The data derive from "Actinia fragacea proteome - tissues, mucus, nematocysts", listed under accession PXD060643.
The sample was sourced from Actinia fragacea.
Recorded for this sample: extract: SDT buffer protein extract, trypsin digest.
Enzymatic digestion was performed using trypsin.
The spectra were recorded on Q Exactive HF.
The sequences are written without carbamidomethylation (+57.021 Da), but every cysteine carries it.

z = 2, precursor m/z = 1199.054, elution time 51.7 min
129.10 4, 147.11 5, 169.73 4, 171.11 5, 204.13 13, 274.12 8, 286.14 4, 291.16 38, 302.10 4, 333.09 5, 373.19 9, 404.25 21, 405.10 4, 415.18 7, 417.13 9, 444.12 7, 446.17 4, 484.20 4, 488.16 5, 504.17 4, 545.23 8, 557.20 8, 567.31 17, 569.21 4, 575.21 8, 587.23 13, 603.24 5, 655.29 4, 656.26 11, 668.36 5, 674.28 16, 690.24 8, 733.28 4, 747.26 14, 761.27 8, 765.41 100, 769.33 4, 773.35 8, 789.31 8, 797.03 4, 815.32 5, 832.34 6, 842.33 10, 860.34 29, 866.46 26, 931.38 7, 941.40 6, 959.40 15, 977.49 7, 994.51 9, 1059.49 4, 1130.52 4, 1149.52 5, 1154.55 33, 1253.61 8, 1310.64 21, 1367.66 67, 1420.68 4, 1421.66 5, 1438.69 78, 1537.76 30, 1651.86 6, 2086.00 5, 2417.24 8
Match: VADEGDCLVAGGVCQTPTYLSGK
Estimated confidence: near certain
Other possibilities: n/a
Molecular formula: C100H161N27O37S2; Theoretical neutral mass: 2396.0988 Da; Backbone bonds with an ion: 21 of 22; Protein match: Betaine--homocysteine S-methyltransferase 1-like (LOC116294619, A0A6P8HSE7); Location: 104-126; Precursor neutral mass: 2396.093 Da; Order not fixed by the main ion series: G5-D6
Ions assigned:
129.10 4 <y1-H2O>, 147.11 5 <y1>, 169.73 4 <?>, 171.11 5 <b2>, 204.13 13 <y2>, 274.12 8 <CL internal>, 286.14 4 <b3>, 291.16 38 <y3>, 302.10 4 <DEG internal>, 333.09 5 <GDC internal>, 373.19 9 <CLV internal>, 404.25 21 <y4>, 405.10 4 <?>, 415.18 7 <b4>, 417.13 9 <DEGD internal>, 444.12 7 <?>, 446.17 4 <GDCL internal>, 484.20 4 <?>, 488.16 5 <?>, 504.17 4 <?>, 545.23 8 <?>, 557.20 8 <?>, 567.31 17 <y5>, 569.21 4 <b6-H2O>, 575.21 8 <?>, 587.23 13 <b6>, 603.24 5 <?>, 655.29 4 <?>, 656.26 11 <?>, 668.36 5 <y6>, 674.28 16 <?>, 690.24 8 <?>, 733.28 4 <?>, 747.26 14 <b7>, 761.27 8 <?>, 765.41 100 <y7>, 769.33 4 <?>, 773.35 8 <?>, 789.31 8 <?>, 797.03 4 <?>, 815.32 5 <?>, 832.34 6 <a8>, 842.33 10 <b8-H2O>, 860.34 29 <b8>, 866.46 26 <y8>, 931.38 7 <?>, 941.40 6 <b9-H2O>, 959.40 15 <b9>, 977.49 7 <y9-NH3>, 994.51 9 <y9>, 1059.49 4 <?>, 1130.52 4 <?>, 1149.52 5 <y22(2+)>, 1154.55 33 <y10>, 1253.61 8 <y11>, 1310.64 21 <y12>, 1367.66 67 <y13>, 1420.68 4 <y14-H2O>, 1421.66 5 <y14-NH3>, 1438.69 78 <y14>, 1537.76 30 <y15>, 1651.86 6 <?>, 2086.00 5 <?>, 2417.24 8 <?>